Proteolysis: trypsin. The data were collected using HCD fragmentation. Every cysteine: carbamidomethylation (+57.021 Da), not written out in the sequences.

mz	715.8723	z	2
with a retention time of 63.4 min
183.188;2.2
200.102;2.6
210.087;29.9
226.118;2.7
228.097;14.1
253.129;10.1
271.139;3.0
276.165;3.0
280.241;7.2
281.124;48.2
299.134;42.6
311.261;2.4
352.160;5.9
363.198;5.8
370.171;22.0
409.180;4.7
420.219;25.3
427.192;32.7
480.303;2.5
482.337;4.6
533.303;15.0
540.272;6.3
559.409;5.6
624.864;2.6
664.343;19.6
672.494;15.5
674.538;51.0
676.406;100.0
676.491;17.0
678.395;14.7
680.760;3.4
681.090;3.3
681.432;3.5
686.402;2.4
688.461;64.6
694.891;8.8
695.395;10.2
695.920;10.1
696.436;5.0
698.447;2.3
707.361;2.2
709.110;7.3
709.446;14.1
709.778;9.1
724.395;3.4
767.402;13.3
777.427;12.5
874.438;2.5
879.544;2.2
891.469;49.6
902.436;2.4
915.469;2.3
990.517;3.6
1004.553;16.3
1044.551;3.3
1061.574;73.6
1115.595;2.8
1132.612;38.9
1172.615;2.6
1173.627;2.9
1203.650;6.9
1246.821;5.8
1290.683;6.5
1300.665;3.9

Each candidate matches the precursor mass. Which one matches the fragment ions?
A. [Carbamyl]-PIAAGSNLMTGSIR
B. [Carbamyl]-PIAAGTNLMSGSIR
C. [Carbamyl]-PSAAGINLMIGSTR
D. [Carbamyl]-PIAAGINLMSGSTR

C

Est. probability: 0.99
Explained peaks:
| m/z | ion |
|---|---|
| 200.10 | a2 |
| 210.09 | b2-H2O |
| 228.10 | b2 |
| 271.14 | a3 |
| 276.17 | y2 |
| 281.12 | b3-H2O |
| 299.13 | b3 |
| 352.16 | b4-H2O |
| 363.20 | y3 |
| 370.17 | b4 |
| 409.18 | b5-H2O |
| 420.22 | y4 |
| 427.19 | b5 |
| 533.30 | y5 |
| 540.27 | b6 |
| 664.34 | y6 |
| 707.36 | precursor-NH3²⁺ |
| 767.40 | b8 |
| 777.43 | y7 |
| 874.44 | y8-NH3 |
| 891.47 | y8 |
| 1004.55 | y9 |
| 1044.55 | y10-NH3 |
| 1061.57 | y10 |
| 1115.60 | y11-NH3 |
| 1132.61 | y11 |
| 1203.65 | y12 |
| 1290.68 | y13 |